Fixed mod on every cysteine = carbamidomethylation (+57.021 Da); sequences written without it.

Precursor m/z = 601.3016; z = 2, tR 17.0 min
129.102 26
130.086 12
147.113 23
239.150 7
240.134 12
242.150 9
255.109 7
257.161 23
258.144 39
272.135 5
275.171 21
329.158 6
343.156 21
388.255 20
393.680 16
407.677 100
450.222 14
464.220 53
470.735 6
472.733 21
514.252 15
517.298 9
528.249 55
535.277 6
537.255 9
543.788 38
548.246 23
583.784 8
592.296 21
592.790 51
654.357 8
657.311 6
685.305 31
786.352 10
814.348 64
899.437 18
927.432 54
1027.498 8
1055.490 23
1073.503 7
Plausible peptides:
1. DRFEHELQK (secure, 99%)
Modified residues: none; Formula: C52H80N16O17; Monoisotopic mass: 1200.5887 Da; Precursor mass error: -0.1 ppm; Bond coverage: 7 of 8
Annotated peaks: b6^2 (407.677), b6 (814.348), b8^2 (528.249), b7 (927.432), b7^2 (464.220), precursor-NH3^2 (592.790), y2-NH3 (258.144), y8^2 (543.788), b5 (685.305), y1-H2O (129.102), y2-H2O (257.161), b8 (1055.490), b4 (548.246), y1 (147.113), y2 (275.171), b5^2 (343.156), precursor-H2O^2 (592.296), y3 (388.255), a7 (899.437), y1-NH3 (130.086), a6 (786.352), y4 (517.298), LQ internal (242.150), y5 (654.357), a8 (1027.498), b2-NH3 (255.109), y8-NH3^2 (535.277), a5 (657.311), b2 (272.135)

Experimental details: Recorded for this sample: run type: standard. The spectra were recorded with HCD fragmentation. No biological sample was used; the peptides were synthesised.